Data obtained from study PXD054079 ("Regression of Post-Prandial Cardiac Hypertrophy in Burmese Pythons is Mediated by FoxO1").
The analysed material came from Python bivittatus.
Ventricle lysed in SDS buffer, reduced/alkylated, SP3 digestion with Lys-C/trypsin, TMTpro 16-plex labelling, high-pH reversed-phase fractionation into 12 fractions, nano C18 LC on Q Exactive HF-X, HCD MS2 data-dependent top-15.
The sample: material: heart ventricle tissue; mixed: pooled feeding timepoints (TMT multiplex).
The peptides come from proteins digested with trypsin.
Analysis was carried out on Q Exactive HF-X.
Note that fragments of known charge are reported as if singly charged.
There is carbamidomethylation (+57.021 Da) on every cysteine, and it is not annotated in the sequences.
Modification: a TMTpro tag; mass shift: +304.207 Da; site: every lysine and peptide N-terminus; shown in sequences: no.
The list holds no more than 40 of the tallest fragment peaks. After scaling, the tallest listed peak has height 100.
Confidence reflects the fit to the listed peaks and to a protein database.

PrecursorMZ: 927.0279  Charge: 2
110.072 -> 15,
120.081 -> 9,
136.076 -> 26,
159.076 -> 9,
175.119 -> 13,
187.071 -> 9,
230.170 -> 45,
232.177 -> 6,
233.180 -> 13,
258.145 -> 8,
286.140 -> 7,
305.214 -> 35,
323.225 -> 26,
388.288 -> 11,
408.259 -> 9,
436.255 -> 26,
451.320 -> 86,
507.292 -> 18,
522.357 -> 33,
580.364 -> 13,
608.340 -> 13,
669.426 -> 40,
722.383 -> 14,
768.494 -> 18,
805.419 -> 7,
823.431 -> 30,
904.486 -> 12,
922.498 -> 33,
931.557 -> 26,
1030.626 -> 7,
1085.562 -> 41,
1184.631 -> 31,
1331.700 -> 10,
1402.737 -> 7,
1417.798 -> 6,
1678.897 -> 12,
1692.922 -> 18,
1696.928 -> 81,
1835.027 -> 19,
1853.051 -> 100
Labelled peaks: 1853.051 -> precursor | 451.320 -> y1 | 1085.562 -> b7 | 669.426 -> y3 | 305.214 -> cleaved tag | 922.498 -> b6 | 522.357 -> y2 | 1184.631 -> b8 | 823.431 -> b5 | 436.255 -> b1 | 931.557 -> y5 | 136.076 -> Y immonium | 768.494 -> y4 | 507.292 -> b2 | 722.383 -> b4 | 608.340 -> b3 | 904.486 -> b6-H2O | 1331.700 -> b9 | 408.259 -> a1 | 120.081 -> F immonium | 1402.737 -> b10 | 1030.626 -> y6 | 805.419 -> b5-H2O | 1417.798 -> y10
Proposed peptide: MATNTVYVFAK - 99%
Calculated mass: 1852.0414 Da
Error: -0.1 ppm
Matched intensity: 68%
Cleavages seen: 10 of 10
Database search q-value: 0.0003
From protein: DNA-directed RNA polymerase subunit beta (POLR2B, A0A9F2QBR1)
Precursor neutral mass: 1852.041 Da